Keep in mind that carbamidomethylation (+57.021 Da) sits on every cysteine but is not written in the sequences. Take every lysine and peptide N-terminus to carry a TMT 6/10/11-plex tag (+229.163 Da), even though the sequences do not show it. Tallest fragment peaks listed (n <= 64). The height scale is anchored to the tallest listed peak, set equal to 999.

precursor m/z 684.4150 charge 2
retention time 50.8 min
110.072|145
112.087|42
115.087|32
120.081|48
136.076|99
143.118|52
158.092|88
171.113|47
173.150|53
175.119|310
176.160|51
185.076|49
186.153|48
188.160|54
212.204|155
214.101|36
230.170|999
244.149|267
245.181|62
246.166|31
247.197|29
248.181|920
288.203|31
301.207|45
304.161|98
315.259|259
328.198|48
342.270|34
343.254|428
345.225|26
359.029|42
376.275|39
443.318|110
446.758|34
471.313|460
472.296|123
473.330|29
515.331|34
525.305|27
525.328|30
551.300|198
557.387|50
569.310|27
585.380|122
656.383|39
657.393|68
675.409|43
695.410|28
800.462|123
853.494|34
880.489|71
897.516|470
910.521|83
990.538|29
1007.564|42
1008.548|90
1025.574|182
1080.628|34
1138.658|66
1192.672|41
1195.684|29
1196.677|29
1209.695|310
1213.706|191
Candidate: IQPPSTGIGLR
Match confidence: 99%
Theoretical neutral mass: 1366.8135 Da
Backbone bonds with an ion: 8 of 10
Protein's organism: Synechococcus elongatus
Precursor neutral mass: 1366.815 Da
Explained peaks:
y_1 175.119
y_2 288.203
y_3 345.225
y_5 515.331
y_8 800.462
y_9 897.516
y_10 1025.574
b_1 343.254
b_2 471.313
b_6 853.494
b_7 910.521
b_9 1080.628
y_1-NH3 158.092
y_3-NH3 328.198
y_9-NH3 880.489
y_10-H2O 1007.564
y_10-NH3 1008.548
a_1 315.259
a_2 443.318
p-H2O²⁺ 675.409
R-NH3 immonium 112.087
intact tag 230.170

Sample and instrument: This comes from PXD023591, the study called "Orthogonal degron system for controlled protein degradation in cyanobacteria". The sample is from Synechococcus elongatus PCC 7942 = FACHB-805. Conditions of this sample: strain: PCC 7942; method: TMT labelling, nanoLC-MS/MS Q Exactive HF-X, HCD DDA; mixed conditions: uninduced, 2 h induced, 4 h induced degron system (3 replicates each). Protease for the digest: trypsin.